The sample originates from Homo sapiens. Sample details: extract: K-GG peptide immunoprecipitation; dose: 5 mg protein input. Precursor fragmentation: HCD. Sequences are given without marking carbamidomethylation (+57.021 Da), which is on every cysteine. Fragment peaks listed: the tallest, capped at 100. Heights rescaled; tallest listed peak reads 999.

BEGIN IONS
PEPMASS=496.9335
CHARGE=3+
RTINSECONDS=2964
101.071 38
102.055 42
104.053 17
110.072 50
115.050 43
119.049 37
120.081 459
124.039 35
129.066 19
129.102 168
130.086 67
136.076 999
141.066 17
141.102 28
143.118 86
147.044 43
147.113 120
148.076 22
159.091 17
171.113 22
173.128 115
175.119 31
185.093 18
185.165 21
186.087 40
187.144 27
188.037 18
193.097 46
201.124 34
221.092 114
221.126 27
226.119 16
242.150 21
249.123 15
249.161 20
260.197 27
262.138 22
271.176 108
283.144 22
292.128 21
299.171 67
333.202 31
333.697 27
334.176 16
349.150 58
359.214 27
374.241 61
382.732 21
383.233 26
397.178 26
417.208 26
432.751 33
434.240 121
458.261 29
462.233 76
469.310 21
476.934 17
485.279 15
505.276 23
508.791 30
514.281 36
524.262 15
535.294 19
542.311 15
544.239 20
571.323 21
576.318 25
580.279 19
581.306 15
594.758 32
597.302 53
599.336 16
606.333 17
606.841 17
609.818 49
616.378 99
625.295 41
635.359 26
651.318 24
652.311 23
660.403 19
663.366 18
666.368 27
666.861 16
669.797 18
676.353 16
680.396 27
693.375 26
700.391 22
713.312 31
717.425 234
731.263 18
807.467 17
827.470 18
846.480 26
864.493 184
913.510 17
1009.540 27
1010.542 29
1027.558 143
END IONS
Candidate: YGAGIYFTKNLKN
Confidence: 99%
Other candidates: none found
Calculated mass: 1487.7773 Da
Precursor error: +0.9 ppm
Intensity explained: 63%
Protein: Protein mono-ADP-ribosyltransferase PARP9 (PARP9, Q8IXQ6)
Location: 732-744
Species: Homo sapiens
Neutral mass: 1487.779 Da
Labelled peaks: {"y3 +LKN": 374.241, "y5 +KN": 616.378, "y6 +T": 717.425, "y6^2": 359.214, "y7 +F": 864.493, "y7^2": 432.751, "y8 +Y": 1027.558, "y8^2": 514.281, "y10^2 +GI": 599.336, "y12^2 +GA": 663.366, "b2 +YG": 221.092, "b3 +A": 292.128, "b4 +G": 349.150, "b5 +I": 462.233, "b6 +Y": 625.295, "y1-18": 115.050, "y6-17": 700.391, "y7-18": 846.480, "y8-18": 1009.540, "y8-17": 1010.542, "y8-18^2": 505.276, "a2": 193.097, "a5": 434.240, "a6": 597.302, "internal-GA-28": 101.071, "internal-GA": 129.066, "internal-GI-28": 143.118, "internal-GI": 171.113, "internal-GAG": 186.087, "internal-FT-28": 221.126, "internal-AGI": 242.150, "internal-FT": 249.123, "internal-GAGI": 299.171, "internal-GIY": 334.176, "immonium F": 120.081, "immonium Y": 136.076}